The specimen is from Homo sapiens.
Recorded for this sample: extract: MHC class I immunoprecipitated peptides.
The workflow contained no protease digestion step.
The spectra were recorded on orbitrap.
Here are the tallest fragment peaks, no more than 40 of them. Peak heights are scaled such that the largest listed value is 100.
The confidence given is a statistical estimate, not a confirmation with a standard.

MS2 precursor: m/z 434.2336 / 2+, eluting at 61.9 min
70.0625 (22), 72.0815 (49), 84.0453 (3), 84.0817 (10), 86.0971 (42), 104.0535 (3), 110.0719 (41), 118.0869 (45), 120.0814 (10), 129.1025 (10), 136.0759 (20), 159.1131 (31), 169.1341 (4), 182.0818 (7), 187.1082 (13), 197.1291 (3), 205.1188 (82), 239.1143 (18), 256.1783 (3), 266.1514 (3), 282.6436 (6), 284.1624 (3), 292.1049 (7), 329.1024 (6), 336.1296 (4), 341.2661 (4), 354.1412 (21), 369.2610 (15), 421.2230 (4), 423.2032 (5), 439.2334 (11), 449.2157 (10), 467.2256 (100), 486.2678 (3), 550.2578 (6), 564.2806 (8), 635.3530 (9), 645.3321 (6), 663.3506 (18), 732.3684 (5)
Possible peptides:
  HTDLPVSV - very strong
Chemical formula: C38H62N10O13
Monoisotopic mass: 866.4498 Da
Backbone bonds with an ion: 6 of 7
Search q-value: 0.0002
Neutral mass: 866.453 Da
Order not shown by the fragments: H1-T2
Matched peaks: 467.23 b4, 205.12 y2, 72.08 Imm-V, 118.09 y1, 86.10 Imm-L/I, 110.07 Imm-H, 354.14 b3, 239.11 b2, 663.35 b6, 187.11 y2-18, 439.23 a4, 449.22 b4-18, 635.35 a6, 564.28 b5, 645.33 b6-18, 282.64 b5^2+, 732.37 b7-18, 169.13 PV-28 internal, 336.13 b3-18, 284.16 PVS internal, 197.13 PV internal, 266.15 PVS-18 internal